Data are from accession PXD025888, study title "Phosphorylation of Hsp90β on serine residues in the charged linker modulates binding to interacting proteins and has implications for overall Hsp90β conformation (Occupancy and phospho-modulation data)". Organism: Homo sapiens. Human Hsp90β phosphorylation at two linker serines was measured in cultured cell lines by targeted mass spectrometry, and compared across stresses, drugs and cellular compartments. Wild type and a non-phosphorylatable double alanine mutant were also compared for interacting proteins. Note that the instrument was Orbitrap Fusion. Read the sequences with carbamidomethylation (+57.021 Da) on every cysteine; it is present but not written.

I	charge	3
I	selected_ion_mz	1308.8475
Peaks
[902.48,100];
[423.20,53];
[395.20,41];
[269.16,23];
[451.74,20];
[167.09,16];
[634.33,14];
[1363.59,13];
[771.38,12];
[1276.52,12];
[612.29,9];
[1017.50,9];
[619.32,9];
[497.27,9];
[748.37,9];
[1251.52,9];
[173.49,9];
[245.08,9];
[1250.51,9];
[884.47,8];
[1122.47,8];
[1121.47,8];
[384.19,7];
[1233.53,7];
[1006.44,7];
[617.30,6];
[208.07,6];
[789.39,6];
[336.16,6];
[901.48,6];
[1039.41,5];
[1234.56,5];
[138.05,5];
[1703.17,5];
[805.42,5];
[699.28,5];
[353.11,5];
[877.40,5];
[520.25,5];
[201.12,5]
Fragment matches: 902.48 -> y8 | 423.20 -> b4 | 395.20 -> a4 | 269.16 -> y2 | 451.74 -> y8++ | 634.33 -> int. PGK[+8.0142]DLD | 1363.59 -> b12 | 612.29 -> y5 | 1017.50 -> y9 | 619.32 -> b6 | 497.27 -> y4 | 748.37 -> b7 | 1251.52 -> b11 isotope | 245.08 -> int. ED | 1250.51 -> b11 | 884.47 -> y8-H2O | 1122.47 -> b10 isotope | 1121.47 -> b10 | 384.19 -> y3 | 1006.44 -> b9 | 617.30 -> y11++ | 805.42 -> y7 | 699.28 -> int. PVEEED | 877.40 -> b8 | 520.25 -> b5 | 201.12 -> a2
ID: DLGHPVEEEDELES[+79.9663]GDQEDEDDESEDPGK[+8.0142]DLDHI (0.75); DLGHPVEEEDELESGDQEDEDDES[+79.9663]EDPGK[+8.0142]DLDHI (0.25)
The site of the modification is ambiguous.
Taxon: Homo sapiens